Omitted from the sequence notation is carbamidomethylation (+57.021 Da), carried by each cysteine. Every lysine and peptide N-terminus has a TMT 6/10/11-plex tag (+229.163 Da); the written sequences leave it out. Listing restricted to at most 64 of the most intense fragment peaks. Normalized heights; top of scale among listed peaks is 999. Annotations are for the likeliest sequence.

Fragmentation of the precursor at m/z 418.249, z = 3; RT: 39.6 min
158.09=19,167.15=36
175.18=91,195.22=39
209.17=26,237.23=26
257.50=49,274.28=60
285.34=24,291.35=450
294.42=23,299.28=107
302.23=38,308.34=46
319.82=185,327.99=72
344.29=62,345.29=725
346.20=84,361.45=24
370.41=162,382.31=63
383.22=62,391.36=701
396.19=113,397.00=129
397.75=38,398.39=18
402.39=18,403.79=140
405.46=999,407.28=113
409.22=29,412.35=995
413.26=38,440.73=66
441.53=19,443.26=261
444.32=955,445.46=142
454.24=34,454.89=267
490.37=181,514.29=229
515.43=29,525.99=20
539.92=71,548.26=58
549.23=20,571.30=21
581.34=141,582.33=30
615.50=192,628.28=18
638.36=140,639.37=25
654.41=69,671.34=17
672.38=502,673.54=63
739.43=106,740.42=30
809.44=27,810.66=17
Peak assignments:
mz,ion
175.18,y1 +R
274.28,y2 +V
345.29,y3 +A
444.32,y4 +V
581.34,y5 +H
291.35,y5++
638.36,y6 +G
319.82,y6++
739.43,y7 +T
370.41,y7++
344.29,b1 +N
443.26,b2 +V
514.29,b3 +A
615.50,b4 +T
672.38,b5 +G
809.44,b6 +H
405.46,b6++
454.89,b7++ +V
490.37,b8++ +A
539.92,b9++ +V
654.41,b5-H2O
396.19,b6-H2O++
412.35,precursor-H2O+++
445.46,y4 isotope
515.43,b3 isotope
582.33,y5 isotope
639.37,y6 isotope
673.54,b5 isotope
740.42,y7 isotope
Proposed peptide: NVATGHVAVR
Est. probability: 0.99
PTMs: only the fixed ones
Chemical formula: C51[13C]4H94N17[15N]O15
Calculated mass: 1251.7251 Da
Explained intensity: 76%
Bond coverage: 9 of 9
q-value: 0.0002
Residues the ladder does not order: none

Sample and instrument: Organism of origin: Paratrimastix pyriformis. Sample conditions: material: cells; tmt channels: differential centrifugation subcellular fractions (LOPIT). Proteins were digested with trypsin. Note that the data were acquired on Orbitrap Fusion with CID fragmentation. The fragment scans are low resolution (about ±0.5 m/z).